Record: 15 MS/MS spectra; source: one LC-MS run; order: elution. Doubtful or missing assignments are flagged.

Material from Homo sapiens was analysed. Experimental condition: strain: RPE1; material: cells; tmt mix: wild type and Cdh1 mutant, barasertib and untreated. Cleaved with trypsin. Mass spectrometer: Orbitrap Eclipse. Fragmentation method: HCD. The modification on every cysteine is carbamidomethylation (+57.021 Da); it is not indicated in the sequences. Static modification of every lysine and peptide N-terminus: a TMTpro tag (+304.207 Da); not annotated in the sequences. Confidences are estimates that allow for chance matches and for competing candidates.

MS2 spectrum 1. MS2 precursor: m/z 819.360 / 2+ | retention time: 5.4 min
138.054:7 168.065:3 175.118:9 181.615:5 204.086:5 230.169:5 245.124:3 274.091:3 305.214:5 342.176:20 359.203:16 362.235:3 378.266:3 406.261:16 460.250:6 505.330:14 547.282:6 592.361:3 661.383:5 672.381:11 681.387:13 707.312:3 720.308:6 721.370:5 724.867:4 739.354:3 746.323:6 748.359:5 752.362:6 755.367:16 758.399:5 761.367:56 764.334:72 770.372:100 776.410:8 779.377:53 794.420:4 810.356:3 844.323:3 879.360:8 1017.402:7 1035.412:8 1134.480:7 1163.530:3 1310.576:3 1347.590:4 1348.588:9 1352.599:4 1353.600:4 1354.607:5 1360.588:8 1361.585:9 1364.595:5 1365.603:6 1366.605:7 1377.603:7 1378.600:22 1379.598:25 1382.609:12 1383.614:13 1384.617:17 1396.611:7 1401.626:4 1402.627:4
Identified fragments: y(1) +R = 175.118, y(3) +PS = 359.203, y(4) +T = 460.250, y(5) +S = 547.282, y(6) +C = 707.312, y(7) +G = 764.334, y(8) +D = 879.360, b(1) +T = 406.261, b(2) +V = 505.330, b(3) +S = 592.361, y(2)-NH3 = 245.124, y(3)-NH3 = 342.176, y(7)-H2O = 746.323, y(10)-H3PO4 = 1035.412, y(11)-H3PO4 = 1134.480, b(4)-H3PO4 = 661.383, b(5)-H3PO4 = 776.410, a(1) = 378.266, p-H3PO4++ = 770.372, p-H2O++ = 810.356, intact tag = 305.214
ID: TVSS[+79.9663]DGCSTPSR (confidence 98%)
Formula: C55[13C]7H106N17[15N]2O28PS
Intensity explained: 44%
Bonds covered: 10 of 11

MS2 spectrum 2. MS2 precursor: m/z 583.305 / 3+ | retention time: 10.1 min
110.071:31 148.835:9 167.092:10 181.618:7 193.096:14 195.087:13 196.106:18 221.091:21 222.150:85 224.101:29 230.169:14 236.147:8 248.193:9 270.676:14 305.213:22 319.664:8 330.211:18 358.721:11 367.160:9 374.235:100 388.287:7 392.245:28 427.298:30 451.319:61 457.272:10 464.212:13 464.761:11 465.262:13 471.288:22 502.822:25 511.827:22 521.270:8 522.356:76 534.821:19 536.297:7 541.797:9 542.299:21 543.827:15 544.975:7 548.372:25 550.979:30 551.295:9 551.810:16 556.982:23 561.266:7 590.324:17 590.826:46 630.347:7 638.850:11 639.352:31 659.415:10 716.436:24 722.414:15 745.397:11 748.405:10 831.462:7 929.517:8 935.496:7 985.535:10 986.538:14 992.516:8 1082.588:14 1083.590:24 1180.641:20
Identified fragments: y(1) +K = 451.319, y(2) +A = 522.356, y(3) +H = 659.415, y(3)++ = 330.211, y(4) +G = 716.436, y(4)++ = 358.721, y(5) +D = 831.462, y(6)++ +P = 464.761, y(7) +G = 985.535, y(8) +P = 1082.588, y(8)++ = 541.797, y(9)++ +P = 590.324, y(10)++ +P = 638.850, b(2)-H3PO4 = 471.288, b(5)-H3PO4 = 722.414, PGPD internal = 367.160, PPGPD internal = 464.212, PPPGPD internal = 561.266, Imm-H = 110.071, intact tag = 305.213
ID: S[+79.9663]PPPGPDGHAK (confidence 99%)
Formula: C62[13C]14H121N16[15N]4O24P
Intensity explained: 32%
Bonds covered: 10 of 10

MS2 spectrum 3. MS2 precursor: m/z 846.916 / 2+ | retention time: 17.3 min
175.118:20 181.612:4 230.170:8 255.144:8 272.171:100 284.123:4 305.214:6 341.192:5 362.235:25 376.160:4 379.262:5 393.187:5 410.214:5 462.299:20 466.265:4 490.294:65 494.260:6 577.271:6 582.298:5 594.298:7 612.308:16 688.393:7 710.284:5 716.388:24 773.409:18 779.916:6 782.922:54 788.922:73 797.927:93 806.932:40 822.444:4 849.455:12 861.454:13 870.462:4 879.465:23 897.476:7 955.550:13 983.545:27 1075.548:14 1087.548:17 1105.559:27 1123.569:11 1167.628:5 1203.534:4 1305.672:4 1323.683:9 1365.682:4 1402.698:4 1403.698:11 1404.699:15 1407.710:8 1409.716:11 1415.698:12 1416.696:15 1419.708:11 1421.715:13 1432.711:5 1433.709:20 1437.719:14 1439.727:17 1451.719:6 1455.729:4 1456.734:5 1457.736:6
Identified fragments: y(1) +R = 175.118, y(2) +P = 272.171, y(6) = 710.284, y(11) = 1203.534, b(1) +G = 362.235, b(2) +Q = 490.294, b(4) +PE = 716.388, b(5) +G = 773.409, b(6) +P = 870.462, b(7) +L = 983.545, b(9) +PS = 1167.628, y(2)-NH3 = 255.144, y(3)-H3PO4 = 341.192, y(6)-H3PO4 = 612.308, y(8)-H3PO4 = 822.444, y(9)-H3PO4 = 879.465, y(11)-H3PO4 = 1105.559, b(11)-H3PO4 = 1323.683, a(2) = 462.299, a(4) = 688.393, a(7) = 955.550, p-H3PO4++ = 797.927, PEG internal = 284.123, PEGPL internal = 494.260, intact tag = 305.214
ID: GQPEGPLPSSS[+79.9663]PR (confidence 98%)
Formula: C63[13C]7H115N18[15N]2O26P
Intensity explained: 53%
Bonds covered: 9 of 12

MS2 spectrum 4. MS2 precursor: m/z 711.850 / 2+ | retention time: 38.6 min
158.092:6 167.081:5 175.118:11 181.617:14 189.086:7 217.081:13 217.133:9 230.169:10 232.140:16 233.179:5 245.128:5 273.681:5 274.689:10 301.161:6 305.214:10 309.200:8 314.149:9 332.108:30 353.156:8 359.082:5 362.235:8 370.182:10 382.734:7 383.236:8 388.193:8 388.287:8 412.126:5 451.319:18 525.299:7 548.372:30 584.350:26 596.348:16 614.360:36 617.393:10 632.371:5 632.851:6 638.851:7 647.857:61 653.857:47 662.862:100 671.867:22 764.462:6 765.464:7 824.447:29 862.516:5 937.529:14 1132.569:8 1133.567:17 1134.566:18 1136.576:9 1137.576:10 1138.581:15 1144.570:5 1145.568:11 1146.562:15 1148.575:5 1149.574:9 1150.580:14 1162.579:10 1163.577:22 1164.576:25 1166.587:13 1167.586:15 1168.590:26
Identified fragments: y(1) +R = 175.118, y(2) +G = 232.140, b(1) +G = 362.235, b(2) +Y = 525.299, b(5) +ADL = 824.447, b(6) +I = 937.529, y(1)-NH3 = 158.092, y(3)-H3PO4 = 301.161, y(4)-H3PO4 = 388.193, y(6)-H3PO4 = 614.360, p-H3PO4++ = 662.862, intact tag = 305.214
ID: GYADLISS[+79.9663]GR (confidence 95%); or GYADLIS[+79.9663]SGR (confidence 5%)
Formula: C52[13C]7H97N14[15N]2O22P
Intensity explained: 27%
Bonds covered: 6 of 9

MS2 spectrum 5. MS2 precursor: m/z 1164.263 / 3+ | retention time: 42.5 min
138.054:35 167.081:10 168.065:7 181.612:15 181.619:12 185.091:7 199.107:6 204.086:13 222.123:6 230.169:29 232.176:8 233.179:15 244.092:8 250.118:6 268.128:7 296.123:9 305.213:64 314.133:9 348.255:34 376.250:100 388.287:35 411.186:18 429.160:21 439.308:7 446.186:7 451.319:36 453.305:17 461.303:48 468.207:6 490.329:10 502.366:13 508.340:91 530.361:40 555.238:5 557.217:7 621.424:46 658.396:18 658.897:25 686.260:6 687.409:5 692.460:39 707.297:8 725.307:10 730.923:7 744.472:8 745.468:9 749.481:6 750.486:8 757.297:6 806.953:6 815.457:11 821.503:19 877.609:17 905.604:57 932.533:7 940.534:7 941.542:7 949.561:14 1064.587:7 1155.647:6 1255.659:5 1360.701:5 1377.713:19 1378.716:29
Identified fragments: y(1) +K = 451.319, y(2) +G = 508.340, y(3) +L = 621.424, y(4) +A = 692.460, y(5) +E = 821.503, y(6) +Q = 949.561, y(7) +D = 1064.587, y(10) +PSE = 1377.713, b(1) +A = 376.250, b(3) +PK = 905.604, b(3)++ = 453.305, b(7)++ = 658.396, y(2)-H2O = 490.329, y(6)-NH3 = 932.533, b(11)-H3PO4++ = 815.457, a(1) = 348.255, a(3) = 877.609, PS-H2O internal = 167.081, PS internal = 185.091, PT internal = 199.107, DQ internal = 244.092, PTD-H2O internal = 296.123, PTD internal = 314.133, PPTD internal = 411.186, PSED internal = 429.160, PPTDG internal = 468.207, PK-CO internal = 502.366, PK internal = 530.361, PPTDGS internal = 555.238, PSEDQ internal = 557.217, PSEDQE internal = 686.260, PKPPTD internal = 940.534, intact tag = 305.213, b(7)++ 13C = 658.897, PKPPTD internal 13C = 941.542, y(10) 13C = 1378.716
ID: APKPPTDGSTS[+79.9663]PTSTPSEDQEALGK (confidence 60%); or APKPPTDGS[+79.9663]TSPTSTPSEDQEALGK (confidence 25%); or APKPPTDGST[+79.9663]SPTSTPSEDQEALGK (confidence 10%)

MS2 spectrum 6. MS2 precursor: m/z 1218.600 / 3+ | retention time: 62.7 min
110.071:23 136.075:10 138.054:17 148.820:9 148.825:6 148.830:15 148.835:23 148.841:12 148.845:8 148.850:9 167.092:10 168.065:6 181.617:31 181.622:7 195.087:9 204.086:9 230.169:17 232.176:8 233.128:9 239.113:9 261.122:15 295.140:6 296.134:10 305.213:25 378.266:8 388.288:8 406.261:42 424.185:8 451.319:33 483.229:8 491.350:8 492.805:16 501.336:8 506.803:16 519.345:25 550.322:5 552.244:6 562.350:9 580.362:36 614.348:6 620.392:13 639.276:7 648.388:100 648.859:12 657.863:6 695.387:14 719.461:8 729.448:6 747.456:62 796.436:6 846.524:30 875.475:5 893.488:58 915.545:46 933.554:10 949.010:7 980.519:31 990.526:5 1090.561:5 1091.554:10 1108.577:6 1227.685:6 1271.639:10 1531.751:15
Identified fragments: y(1) +K = 451.319, y(2) +E = 580.362, y(3) +D = 695.387, y(4) +T = 796.436, y(5) +P = 893.488, y(6) +S = 980.519, y(7) +Q = 1108.577, y(8) +Y = 1271.639, y(10) +PY = 1531.751, b(1) +T = 406.261, b(2) +L = 519.345, b(3) +E = 648.388, b(4) +V = 747.456, b(5) +V = 846.524, y(2)-H2O = 562.350, y(5)-H2O = 875.475, y(7)-H2O = 1090.561, y(7)-NH3 = 1091.554, b(2)-H2O = 501.336, b(4)-H2O = 729.448, b(6)-H3PO4 = 915.545, b(9)-H3PO4 = 1227.685, a(1) = 378.266, a(2) = 491.350, a(3) = 620.392, a(4) = 719.461, GH-CO internal = 167.092, GH internal = 195.087, PY-CO internal = 233.128, HT internal = 239.113, PY internal = 261.122, GHT internal = 296.134, PYY internal = 424.185, PYYQ internal = 552.244, PYYQS internal = 639.276, Imm-H = 110.071, Imm-Y = 136.075, intact tag = 305.213
ID: TLEVVS[+79.9663]PSQSVTGSAGHTPYYQSPTDEK (confidence 55%); or TLEVVSPS[+79.9663]QSVTGSAGHTPYYQSPTDEK (confidence 40%)

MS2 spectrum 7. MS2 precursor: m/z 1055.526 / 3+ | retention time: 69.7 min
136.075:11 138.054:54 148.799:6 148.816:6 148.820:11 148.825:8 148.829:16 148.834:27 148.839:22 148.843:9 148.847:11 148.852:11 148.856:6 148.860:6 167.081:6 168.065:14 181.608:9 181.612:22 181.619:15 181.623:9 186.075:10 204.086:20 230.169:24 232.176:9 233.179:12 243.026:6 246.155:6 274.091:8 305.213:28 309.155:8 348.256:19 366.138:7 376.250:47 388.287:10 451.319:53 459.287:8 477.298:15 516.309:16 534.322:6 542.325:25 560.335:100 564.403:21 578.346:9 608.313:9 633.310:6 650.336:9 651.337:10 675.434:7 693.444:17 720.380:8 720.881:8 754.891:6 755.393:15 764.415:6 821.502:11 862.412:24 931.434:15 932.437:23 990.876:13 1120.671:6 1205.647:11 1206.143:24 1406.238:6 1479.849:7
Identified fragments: y(1) +K = 451.319, y(2) +L = 564.403, y(3) +E = 693.444, y(4) +Q = 821.502, y(7)++ +ANL = 560.335, b(1) +A = 376.250, b(2) +T = 477.298, b(3) +T = 578.346, b(11)++ = 720.380, y(3)-H2O = 675.434, y(6)-NH3++ = 516.309, b(2)-H2O = 459.287, b(12)-H3PO4++ = 754.891, a(1) = 348.256, PPN internal = 309.155, PPNQGR internal = 650.336, Imm-Y = 136.075, intact tag = 305.213, b(11)++ 13C = 720.881
ID: ATTPPNQGRPDS[+79.9663]PVY[+79.9663]ANLQELK (confidence 85%)
Formula: C120[13C]14H218N32[15N]4O47P2
Intensity explained: 41%
Bonds covered: 9 of 21

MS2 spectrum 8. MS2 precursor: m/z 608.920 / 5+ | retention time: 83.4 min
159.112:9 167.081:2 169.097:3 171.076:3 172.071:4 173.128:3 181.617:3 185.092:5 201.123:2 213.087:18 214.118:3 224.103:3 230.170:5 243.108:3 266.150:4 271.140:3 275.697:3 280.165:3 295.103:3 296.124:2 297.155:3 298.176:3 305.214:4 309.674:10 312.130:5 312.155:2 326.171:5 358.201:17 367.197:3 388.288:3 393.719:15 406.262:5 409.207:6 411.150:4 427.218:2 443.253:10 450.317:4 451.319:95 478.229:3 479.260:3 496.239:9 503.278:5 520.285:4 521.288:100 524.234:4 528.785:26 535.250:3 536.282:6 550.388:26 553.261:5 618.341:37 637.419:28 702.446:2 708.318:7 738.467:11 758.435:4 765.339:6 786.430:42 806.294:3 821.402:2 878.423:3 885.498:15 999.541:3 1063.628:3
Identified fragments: y(1) +K = 451.319, y(2) +V = 550.388, y(2)++ = 275.697, y(3) +S = 637.419, y(4) +T = 738.467, y(7) +PDL = 1063.628, b(1) +T = 406.262, b(2) +D = 521.288, b(3) +P = 618.341, b(5) +PA = 786.430, b(6) +V = 885.498, b(7) +N = 999.541, b(2)-H2O = 503.278, a(5) = 758.435, PS-H2O internal = 167.081, PA internal = 169.097, NG internal = 172.071, SL-CO internal = 173.128, PS internal = 185.092, SL internal = 201.123, DP internal = 213.087, VN internal = 214.118, NGA internal = 243.108, PPA internal = 266.150, VNG internal = 271.140, PSI-H2O internal = 280.165, PSI internal = 298.176, PDL internal = 326.171, PDLT internal = 427.218, PPAVN internal = 479.260, PPAVNG internal = 536.282, intact tag = 305.214
ID: TDPPAVNGASLGPSIS[+79.9663]EPDLTSVK (confidence 35%); or TDPPAVNGAS[+79.9663]LGPSISEPDLTSVK (confidence 30%); or TDPPAVNGASLGPS[+79.9663]ISEPDLTSVK (confidence 25%)

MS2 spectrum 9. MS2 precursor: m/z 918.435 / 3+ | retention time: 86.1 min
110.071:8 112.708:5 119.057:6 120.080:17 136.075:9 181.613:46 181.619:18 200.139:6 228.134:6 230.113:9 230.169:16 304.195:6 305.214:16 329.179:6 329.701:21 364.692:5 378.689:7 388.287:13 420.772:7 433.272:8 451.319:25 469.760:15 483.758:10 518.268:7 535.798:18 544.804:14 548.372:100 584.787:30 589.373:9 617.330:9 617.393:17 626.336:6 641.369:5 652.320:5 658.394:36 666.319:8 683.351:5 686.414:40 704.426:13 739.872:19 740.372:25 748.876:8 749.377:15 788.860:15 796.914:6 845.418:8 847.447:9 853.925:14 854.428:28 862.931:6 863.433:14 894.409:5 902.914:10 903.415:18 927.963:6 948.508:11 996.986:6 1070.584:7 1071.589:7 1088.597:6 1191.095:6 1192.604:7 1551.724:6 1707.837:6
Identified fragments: y(1) +K = 451.319, y(2) +P = 548.372, b(1) +Q = 433.272, b(2) +R = 589.373, b(3)++ +S[+79.9663] = 378.689, b(5)++ +PL = 483.758, b(7)++ +SD = 584.787, b(8)++ +Y = 666.319, b(10)++ +MN = 788.860, b(12)++ +LD = 902.914, y(3)-H3PO4 = 617.393, y(4)-H3PO4 = 704.426, b(3)-H3PO4 = 658.394, b(3)-H3PO4++ = 329.701, b(6)-H2O++ = 518.268, b(7)-H3PO4 = 1070.584, b(7)-H3PO4++ = 535.798, b(8)-H3PO4++ = 617.330, b(10)-H3PO4++ = 739.872, b(12)-H3PO4++ = 853.925, NL-CO internal = 200.139, NL internal = 228.134, Imm-F = 120.080, Imm-Y = 136.075, intact tag = 305.214, b(10)-H3PO4++ 13C = 740.372, b(12)-H3PO4++ 13C = 854.428, b(12)++ 13C = 903.415, b(7)-H3PO4 13C = 1071.589
ID: QRS[+79.9663]PLSDYMNLDFSS[+79.9663]PK (confidence 95%); or QRS[+79.9663]PLSDYMNLDFS[+79.9663]SPK (confidence 5%)
Formula: C102[13C]14H185N25[15N]4O41P2S
Intensity explained: 59%
Bonds covered: 10 of 16

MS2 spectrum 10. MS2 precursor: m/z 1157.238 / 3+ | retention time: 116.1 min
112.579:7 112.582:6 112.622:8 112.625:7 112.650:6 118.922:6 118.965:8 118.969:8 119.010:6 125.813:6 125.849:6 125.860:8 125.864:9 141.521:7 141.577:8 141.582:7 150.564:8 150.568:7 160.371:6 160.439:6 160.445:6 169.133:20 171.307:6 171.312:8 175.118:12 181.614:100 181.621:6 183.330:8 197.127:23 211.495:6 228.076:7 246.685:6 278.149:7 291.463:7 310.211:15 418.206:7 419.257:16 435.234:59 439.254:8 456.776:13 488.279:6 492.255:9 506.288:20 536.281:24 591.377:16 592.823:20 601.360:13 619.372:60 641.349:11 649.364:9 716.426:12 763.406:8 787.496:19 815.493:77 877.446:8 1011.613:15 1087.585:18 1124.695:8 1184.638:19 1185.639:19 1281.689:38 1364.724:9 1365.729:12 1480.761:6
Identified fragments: y(1) +R = 175.118, y(3) +PY = 435.234, y(4) +T = 536.281, y(5) +L = 649.364, y(6) +N = 763.406, y(7) +N = 877.446, y(9) +PL = 1087.585, y(10) +P = 1184.638, y(10)++ = 592.823, y(11) +P = 1281.689, y(11)++ = 641.349, b(1) +N = 419.257, b(2) +S = 506.288, b(3) +L = 619.372, b(4) +P = 716.426, b(5) +V = 815.493, b(7) +PV = 1011.613, b(8) +L = 1124.695, y(3)-NH3 = 418.206, y(12)-H3PO4 = 1364.724, b(2)-H2O = 488.279, b(3)-H2O = 601.360, a(3) = 591.377, a(5) = 787.496, PV-CO internal = 169.133, PV internal = 197.127, LPV internal = 310.211, PVLE internal = 439.254, y(10) 13C = 1185.639, y(12)-H3PO4 13C = 1365.729
ID: NSLPVPVLETYNTCDT[+79.9663]PPPLNNLTPYR (confidence 85%); or NSLPVPVLET[+79.9663]YNTCDTPPPLNNLTPYR (confidence 5%)
Formula: C145[13C]7H239N36[15N]2O50PS
Intensity explained: 64%
Bonds covered: 16 of 26

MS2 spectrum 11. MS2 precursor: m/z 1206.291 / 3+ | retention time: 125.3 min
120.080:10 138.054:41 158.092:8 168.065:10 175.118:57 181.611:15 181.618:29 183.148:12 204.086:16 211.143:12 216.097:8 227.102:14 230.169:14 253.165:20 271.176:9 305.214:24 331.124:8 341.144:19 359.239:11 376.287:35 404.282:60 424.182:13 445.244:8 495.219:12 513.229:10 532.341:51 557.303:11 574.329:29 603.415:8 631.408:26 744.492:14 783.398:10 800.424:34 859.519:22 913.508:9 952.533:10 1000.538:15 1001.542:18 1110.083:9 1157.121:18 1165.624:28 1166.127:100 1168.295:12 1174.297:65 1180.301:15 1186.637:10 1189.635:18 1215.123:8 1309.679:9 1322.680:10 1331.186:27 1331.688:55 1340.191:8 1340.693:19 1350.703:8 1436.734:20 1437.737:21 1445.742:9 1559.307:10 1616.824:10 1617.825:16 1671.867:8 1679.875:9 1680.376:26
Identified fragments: y(1) +R = 175.118, y(3) +AI = 359.239, y(5) +NT = 574.329, y(7) +PE = 800.424, y(8) +L = 913.508, y(9) +S = 1000.538, y(11) +SV = 1186.637, y(13) +SY = 1436.734, b(1) +V = 404.282, b(2) +Q = 532.341, b(3) +V = 631.408, b(4) +L = 744.492, b(5) +D = 859.519, b(8) +TND = 1189.635, y(1)-NH3 = 158.092, y(2)-NH3 = 271.176, y(5)-NH3 = 557.303, y(7)-NH3 = 783.398, y(12)-H2O = 1331.688, y(15)-H2O = 1616.824, y(21)-H3PO4++ = 1165.624, a(1) = 376.287, a(3) = 603.415, PL-CO internal = 183.148, PL internal = 211.143, TN internal = 216.097, PE internal = 227.102, DTN internal = 331.124, PEN internal = 341.144, PENTA internal = 513.229, Imm-F = 120.080, intact tag = 305.214, y(9) 13C = 1001.542, y(13) 13C = 1437.737, y(15)-H2O 13C = 1617.825
ID: VQVLDTNDLRPLFS[+79.9663]PTSYSVSLPENTAIR (confidence 75%); or VQVLDTNDLRPLFSPT[+79.9663]SYSVSLPENTAIR (confidence 20%)

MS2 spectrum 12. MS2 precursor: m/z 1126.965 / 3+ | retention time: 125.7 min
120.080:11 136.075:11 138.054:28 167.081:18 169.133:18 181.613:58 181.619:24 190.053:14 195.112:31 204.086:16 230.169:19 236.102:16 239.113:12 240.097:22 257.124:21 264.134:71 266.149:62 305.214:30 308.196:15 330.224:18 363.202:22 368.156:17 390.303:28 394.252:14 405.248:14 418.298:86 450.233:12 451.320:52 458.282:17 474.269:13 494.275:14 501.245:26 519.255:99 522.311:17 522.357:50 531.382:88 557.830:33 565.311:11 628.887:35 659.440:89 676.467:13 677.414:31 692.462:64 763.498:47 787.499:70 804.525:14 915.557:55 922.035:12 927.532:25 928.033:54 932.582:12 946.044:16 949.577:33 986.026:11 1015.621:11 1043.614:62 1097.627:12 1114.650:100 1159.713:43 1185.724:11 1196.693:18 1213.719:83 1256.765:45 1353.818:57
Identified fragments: y(1) +K = 451.320, y(2) +A = 522.357, y(4) +GL = 692.462, y(5) +A = 763.498, y(6) +W = 949.577, y(8) +PL = 1159.713, y(9) +P = 1256.765, y(9)++ = 628.887, y(10) +P = 1353.818, y(10)++ = 677.414, b(1) +L = 418.298, b(2) +L = 531.382, b(3) +Q = 659.440, b(4) +Q = 787.499, b(5) +Q = 915.557, b(6) +Q = 1043.614, b(7) +A = 1114.650, b(8) +V = 1213.719, b(7)-NH3 = 1097.627, b(8)-NH3 = 1196.693, a(1) = 390.303, a(6) = 1015.621, a(8) = 1185.724, PP internal = 195.112, QQ internal = 257.124, PPA internal = 266.149, PPL internal = 308.196, PPAP internal = 363.202, PPPL internal = 405.248, PPAPS internal = 450.233, PPLW internal = 494.275, PPLWA internal = 565.311, intact tag = 305.214
ID: LLQQQQAVPVPPAPSS[+79.9663]PPPLWAGLAK (confidence 80%); or LLQQQQAVPVPPAPS[+79.9663]SPPPLWAGLAK (confidence 20%)

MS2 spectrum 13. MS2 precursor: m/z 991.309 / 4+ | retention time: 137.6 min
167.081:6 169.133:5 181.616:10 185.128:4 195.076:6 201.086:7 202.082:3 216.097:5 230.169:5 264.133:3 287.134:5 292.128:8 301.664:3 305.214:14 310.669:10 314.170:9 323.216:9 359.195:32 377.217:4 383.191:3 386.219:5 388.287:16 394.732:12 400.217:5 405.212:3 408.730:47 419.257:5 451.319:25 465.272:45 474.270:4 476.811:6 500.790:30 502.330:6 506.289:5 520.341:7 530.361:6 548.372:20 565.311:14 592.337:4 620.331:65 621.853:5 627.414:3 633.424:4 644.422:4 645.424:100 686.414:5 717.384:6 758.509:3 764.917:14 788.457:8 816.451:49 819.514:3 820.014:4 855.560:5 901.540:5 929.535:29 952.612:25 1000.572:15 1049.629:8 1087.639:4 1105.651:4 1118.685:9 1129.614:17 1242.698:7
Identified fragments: y(1) +K = 451.319, y(2) +P = 548.372, y(3) +P = 645.424, y(3)++ = 323.216, y(4) +L = 758.509, y(5) +P = 855.560, y(6) +P = 952.612, y(6)++ = 476.811, b(1) +N = 419.257, b(2) +S = 506.289, b(3) +N = 620.331, b(4) +P = 717.384, b(5) +V = 816.451, b(6) +I = 929.535, b(7) +A = 1000.572, b(8) +E = 1129.614, b(9) +L = 1242.698, y(2)-H2O = 530.361, y(3)-H2O = 627.414, y(8)-H3PO4 = 1118.685, y(10)-H3PO4++ = 819.514, a(3) = 592.337, a(5) = 788.457, a(6) = 901.540, IA internal = 185.128, AE internal = 201.086, SN internal = 202.082, SQ internal = 216.097, SQA internal = 287.134, IAE internal = 314.170, LSQA internal = 400.217, SK-H2O internal = 502.330, SK internal = 520.341, LSK internal = 633.424, intact tag = 305.214, y(10)-H3PO4++ 13C = 820.014
ID: NSNPVIAELSQAINSGTLLSKPS[+79.9663]PPLPPK (confidence 90%); or NSNPVIAELSQAINSGTLLS[+79.9663]KPSPPLPPK (confidence 5%)
Formula: C156[13C]21H297N38[15N]6O54P
Intensity explained: 61%
Bonds covered: 15 of 28

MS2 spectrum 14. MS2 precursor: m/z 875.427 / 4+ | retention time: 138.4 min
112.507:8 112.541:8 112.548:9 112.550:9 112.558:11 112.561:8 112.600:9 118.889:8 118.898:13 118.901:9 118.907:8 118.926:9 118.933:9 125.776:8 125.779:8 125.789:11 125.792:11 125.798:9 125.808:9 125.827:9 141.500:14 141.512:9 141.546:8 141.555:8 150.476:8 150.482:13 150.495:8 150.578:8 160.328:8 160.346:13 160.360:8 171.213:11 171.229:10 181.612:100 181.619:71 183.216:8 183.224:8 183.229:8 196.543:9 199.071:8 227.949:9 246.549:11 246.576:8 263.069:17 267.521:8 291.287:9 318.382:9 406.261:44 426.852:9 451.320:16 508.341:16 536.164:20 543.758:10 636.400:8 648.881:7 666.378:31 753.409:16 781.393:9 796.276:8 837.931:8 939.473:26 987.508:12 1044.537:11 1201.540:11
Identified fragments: y(1) +K = 451.320, y(2) +G = 508.341, y(3) +Q = 636.400, b(1) +T = 406.261, b(3) +PY = 666.378, b(4) +S = 753.409, b(6) +GE = 939.473, b(8) +M[+15.9949]D = 1201.540, y(7)-H3PO4 = 1044.537, y(12)-H3PO4++ = 781.393, y(13)-H3PO4++ = 837.931, y(16)-H3PO4++ = 987.508
ID: TPYSGEM[+15.9949]DLLGEILDTLSTHS[+79.9663]SDQGK (confidence 35%); or TPYSGEM[+15.9949]DLLGEILDTLSTHSS[+79.9663]DQGK (confidence 30%); or TPYSGEM[+15.9949]DLLGEILDT[+79.9663]LSTHSSDQGK (confidence 10%); or TPYSGEM[+15.9949]DLLGEILDTLS[+79.9663]THSSDQGK (confidence 10%)

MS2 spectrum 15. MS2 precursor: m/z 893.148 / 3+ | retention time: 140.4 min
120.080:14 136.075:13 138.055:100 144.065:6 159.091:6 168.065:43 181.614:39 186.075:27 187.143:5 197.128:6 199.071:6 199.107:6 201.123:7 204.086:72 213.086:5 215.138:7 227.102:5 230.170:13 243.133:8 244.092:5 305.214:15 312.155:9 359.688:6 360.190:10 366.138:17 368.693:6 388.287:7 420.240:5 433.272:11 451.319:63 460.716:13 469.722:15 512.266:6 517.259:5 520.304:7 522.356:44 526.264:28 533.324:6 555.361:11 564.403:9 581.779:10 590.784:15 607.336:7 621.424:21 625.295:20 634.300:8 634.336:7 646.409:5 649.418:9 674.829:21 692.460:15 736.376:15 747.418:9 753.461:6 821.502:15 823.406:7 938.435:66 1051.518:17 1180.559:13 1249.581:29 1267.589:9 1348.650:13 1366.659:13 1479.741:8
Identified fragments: y(1) +K = 451.319, y(2) +A = 522.356, y(3) +V = 621.424, y(4) +A = 692.460, y(5) +E = 821.502, b(1) +Q = 433.272, b(2) +S = 520.304, b(3) +S = 607.336, b(4) +E = 736.376, b(5) +S = 823.406, b(6) +D = 938.435, b(7) +I = 1051.518, b(8) +E = 1180.559, b(9) +S = 1267.589, b(10) +V = 1366.659, b(11) +I = 1479.741, b(9)-H2O = 1249.581, b(10)-H2O = 1348.650, Imm-Y = 136.075, intact tag = 305.214
ID: QSSESDIESVIYTIEAVAK (confidence 99%)
Formula: C105[13C]14H195N23[15N]4O41
Intensity explained: 38%
Bonds covered: 16 of 18